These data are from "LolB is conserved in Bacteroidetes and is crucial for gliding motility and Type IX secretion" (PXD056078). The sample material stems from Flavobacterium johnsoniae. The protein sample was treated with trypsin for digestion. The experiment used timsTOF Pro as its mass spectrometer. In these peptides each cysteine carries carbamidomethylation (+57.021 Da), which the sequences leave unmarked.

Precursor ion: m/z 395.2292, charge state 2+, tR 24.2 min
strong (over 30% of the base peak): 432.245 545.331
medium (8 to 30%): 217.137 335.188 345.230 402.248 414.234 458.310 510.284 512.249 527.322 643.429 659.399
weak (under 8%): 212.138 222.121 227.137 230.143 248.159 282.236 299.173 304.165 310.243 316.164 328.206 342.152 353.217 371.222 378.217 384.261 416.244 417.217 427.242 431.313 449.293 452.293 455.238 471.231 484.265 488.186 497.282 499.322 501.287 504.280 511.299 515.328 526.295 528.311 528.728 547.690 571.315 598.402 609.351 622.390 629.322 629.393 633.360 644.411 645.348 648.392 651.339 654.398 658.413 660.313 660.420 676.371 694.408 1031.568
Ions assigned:
y2: 248.159
y3: 335.188
y4: 432.245
y5: 545.331
y6: 658.413
y4-H2O: 414.234
y5-H2O: 527.322
y5-NH3: 528.311
a2: 217.137
Matches:
#1 MILPSTK - confident
Formula: C35H64N8O10S | Calculated mass: 788.4466 Da | Precursor error: -3.5 ppm | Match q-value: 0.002 | Protein's organism: Flavobacterium johnsoniae | Measured neutral mass: 788.444 Da